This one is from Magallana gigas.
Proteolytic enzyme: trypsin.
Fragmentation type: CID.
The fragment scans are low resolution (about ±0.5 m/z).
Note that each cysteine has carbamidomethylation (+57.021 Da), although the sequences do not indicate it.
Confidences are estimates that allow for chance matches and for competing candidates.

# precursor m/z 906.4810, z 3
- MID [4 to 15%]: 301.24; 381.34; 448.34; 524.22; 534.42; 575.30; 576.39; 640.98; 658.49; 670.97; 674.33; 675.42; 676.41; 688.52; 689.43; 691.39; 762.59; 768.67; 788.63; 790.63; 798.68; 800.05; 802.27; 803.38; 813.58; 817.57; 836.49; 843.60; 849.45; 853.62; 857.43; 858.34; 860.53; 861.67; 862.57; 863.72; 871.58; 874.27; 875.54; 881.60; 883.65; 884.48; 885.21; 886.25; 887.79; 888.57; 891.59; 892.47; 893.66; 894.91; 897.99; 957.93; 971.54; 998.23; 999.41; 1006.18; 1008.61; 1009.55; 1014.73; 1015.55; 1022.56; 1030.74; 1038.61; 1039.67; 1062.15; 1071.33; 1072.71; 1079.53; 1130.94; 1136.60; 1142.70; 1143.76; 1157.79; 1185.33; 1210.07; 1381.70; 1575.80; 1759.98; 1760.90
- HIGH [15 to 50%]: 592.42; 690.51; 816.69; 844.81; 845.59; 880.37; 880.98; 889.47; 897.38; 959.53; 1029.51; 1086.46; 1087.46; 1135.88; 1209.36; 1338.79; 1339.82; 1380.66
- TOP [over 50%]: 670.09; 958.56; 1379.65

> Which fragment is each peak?
mz,ion
301.24,y3 +PGK
448.34,y4 +F
675.42,y7 +GGI
762.59,y8 +S
958.56,y10 +PV
1029.51,y11 +A
1142.70,y12 +I
1338.79,y14 +PV
670.09,y14(2+)
816.69,y17(2+) +PPV
874.27,y18(2+) +D
857.43,b9
971.54,b10 +N
1086.46,b11 +D
592.42,b12(2+) +P
640.98,b13(2+) +P
1379.65,b14 +V
690.51,b14(2+)
1575.80,b16 +PV
788.63,b16(2+)
844.81,b17(2+) +I
1759.98,b18 +A
880.37,b18(2+)
1135.88,b24(2+)
1209.36,b25(2+) +F
871.58,b18-18(2+)
959.53,y10 M+1
1087.46,b11 M+1
1339.82,y14 M+1
1380.66,b14 M+1
1760.90,b18 M+1

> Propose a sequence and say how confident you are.
YPGGGPQSINDPPVPVIAPVSGGIFPGK
Estimated probability: 0.99

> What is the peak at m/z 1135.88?
Peak m/z 1135.88 -> b24(2+): the first 24 residues (YPGGGPQSINDPPVPVIAPVSGGI), charge 2+.

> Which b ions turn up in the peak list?
b9, b10, b11, b12, b13, b14, b16, b17, b18, b24 and b25.